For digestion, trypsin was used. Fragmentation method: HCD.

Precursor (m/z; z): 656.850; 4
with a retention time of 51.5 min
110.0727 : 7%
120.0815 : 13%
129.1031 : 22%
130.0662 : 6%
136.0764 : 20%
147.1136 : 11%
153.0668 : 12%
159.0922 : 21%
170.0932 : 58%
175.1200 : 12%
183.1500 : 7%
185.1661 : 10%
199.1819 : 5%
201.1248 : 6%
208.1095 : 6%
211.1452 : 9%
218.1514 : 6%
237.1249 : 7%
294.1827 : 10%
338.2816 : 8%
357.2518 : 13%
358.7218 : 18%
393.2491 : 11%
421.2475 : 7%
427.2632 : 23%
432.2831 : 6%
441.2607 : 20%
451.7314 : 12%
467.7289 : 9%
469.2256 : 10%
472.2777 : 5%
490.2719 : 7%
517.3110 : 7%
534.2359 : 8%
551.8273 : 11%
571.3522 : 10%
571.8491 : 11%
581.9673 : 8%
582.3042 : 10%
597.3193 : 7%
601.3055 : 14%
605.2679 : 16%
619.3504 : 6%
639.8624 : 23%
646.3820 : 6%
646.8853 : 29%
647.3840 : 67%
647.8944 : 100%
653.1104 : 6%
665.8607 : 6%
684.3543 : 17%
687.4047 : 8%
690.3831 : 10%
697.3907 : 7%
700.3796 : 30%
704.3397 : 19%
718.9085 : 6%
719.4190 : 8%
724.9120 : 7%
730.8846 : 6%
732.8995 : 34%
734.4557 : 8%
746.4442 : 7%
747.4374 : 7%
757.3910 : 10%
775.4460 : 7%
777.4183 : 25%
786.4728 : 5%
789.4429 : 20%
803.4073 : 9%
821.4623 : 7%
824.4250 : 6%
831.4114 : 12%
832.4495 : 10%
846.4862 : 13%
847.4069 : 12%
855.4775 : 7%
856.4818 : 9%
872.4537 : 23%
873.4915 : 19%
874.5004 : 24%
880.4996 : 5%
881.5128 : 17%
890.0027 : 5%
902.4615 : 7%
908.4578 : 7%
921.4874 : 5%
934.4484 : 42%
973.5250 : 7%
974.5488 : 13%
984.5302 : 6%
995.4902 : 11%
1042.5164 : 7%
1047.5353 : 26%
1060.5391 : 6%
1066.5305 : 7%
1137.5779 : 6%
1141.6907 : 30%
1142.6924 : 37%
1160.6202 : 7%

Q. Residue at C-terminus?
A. R (arginine).

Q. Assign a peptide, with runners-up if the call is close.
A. LAQRKHFPSVNWLISYSKYMR, probability 90%

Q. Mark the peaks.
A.
175.1200 → y_1
469.2256 → y_3
597.3193 → y_4
684.3543 → y_5
934.4484 → y_7
467.7289 → y_7++
1047.5353 → y_8
1160.6202 → y_9
730.8846 → y_11++
872.4537 → y_14++
581.9673 → y_14+++
881.5128 → b_7
441.2607 → b_7++
639.8624 → b_11++
732.8995 → b_12++
789.4429 → b_13++
358.7218 → b_6-H2O++
880.4996 → b_15-H2O++
110.0727 → immonium H
120.0815 → immonium F
136.0764 → immonium Y
159.0922 → immonium W
582.3042 → y_14+++ isotope

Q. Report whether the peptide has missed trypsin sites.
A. The sequence shows 3: after R4, K5 and K18.

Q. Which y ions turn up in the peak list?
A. y1, y3, y4, y5, y7, y8, y9, y11 and y14.

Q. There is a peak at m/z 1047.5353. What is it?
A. That's y_8 at m/z 1047.5353, in other words the last 8 residues (ISYSKYMR), charge 1+.